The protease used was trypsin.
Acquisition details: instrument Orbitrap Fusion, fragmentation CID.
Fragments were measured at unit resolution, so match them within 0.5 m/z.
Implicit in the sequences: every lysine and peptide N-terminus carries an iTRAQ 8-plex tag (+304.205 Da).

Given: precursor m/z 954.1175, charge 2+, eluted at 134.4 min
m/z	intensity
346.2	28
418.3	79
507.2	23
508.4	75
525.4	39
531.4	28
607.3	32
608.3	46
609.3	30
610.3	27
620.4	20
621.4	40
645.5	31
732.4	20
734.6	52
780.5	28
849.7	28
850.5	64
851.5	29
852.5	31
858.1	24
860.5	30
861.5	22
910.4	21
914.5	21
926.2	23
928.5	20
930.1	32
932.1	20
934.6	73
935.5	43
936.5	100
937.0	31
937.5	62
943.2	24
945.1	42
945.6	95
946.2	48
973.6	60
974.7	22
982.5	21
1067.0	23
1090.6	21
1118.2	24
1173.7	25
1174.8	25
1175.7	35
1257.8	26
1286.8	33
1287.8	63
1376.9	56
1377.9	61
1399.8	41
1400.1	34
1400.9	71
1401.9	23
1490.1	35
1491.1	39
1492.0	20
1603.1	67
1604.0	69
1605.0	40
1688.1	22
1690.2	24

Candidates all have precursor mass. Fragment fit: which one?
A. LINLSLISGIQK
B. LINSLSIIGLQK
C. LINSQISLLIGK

C. Ion matches (b and y): 5 for A, 8 for B and 16 for C.

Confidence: high, 99%
Fragment ions:
mz,ion
508.4,y2
621.4,y3
734.6,y4
934.6,y6
1175.7,y8
1376.9,y10
1490.1,y11
418.3,b1
531.4,b2
645.5,b3
732.4,b4
860.5,b5
973.6,b6
1173.7,b8
1286.8,b9
1399.8,b10
945.1,prec-H2O++
935.5,y6 isotope
974.7,b6 isotope
1491.1,y11 isotope